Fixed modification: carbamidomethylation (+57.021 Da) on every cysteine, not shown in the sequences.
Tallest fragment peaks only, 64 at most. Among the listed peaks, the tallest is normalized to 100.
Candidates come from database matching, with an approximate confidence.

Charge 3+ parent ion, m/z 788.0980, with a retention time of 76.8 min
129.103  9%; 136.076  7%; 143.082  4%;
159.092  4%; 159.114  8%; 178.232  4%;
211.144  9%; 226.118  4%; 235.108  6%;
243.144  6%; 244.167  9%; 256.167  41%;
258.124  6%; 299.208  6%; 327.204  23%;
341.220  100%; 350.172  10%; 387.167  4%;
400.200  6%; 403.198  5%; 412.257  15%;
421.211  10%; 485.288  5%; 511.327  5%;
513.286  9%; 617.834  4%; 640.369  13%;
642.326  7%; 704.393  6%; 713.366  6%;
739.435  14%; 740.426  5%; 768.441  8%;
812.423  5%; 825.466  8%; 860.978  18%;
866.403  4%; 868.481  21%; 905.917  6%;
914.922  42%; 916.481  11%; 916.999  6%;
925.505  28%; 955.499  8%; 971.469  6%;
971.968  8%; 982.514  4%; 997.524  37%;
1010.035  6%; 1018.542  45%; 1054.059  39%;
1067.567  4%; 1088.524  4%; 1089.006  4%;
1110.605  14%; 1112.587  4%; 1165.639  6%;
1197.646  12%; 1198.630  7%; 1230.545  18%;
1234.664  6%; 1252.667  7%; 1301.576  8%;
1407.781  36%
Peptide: AAIAWEANKPLSIEEVEVAPPK, probability 99%
Formula: C108H172N26O33
Error: +6.0 ppm
Cleavages seen: 18 of 21
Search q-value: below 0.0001
Neutral mass: 2361.272 Da
Stretches of unproven order: P10-L11, P21-K22
Peak assignments:
244.167  y2
341.220  y3
412.257  y4
511.327  y5
640.369  y6
739.435  y7
868.481  y8
997.524  y9
1110.605  y10
1197.646  y11
1407.781  y13
704.393  y13++
768.441  y14++
825.466  y15++
860.978  y16++
925.505  y17++
1018.542  y18++
1054.059  y19++
143.082  b2
256.167  b3
327.204  b4
513.286  b5
642.326  b6
713.366  b7
955.499  b9
1165.639  b11
1252.667  b12
812.423  b15++
129.103  y1-H2O
916.999  y17-NH3++
1010.035  y18-NH3++
1234.664  b12-H2O
617.834  b12-H2O++
299.208  a4
485.288  a5
211.144  internal PL
243.144  internal NK
258.124  internal AW
387.167  internal AWE
159.092  Imm-W

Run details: Proteins were cut into peptides with trypsin. Measured on Orbitrap Fusion Lumos (HCD).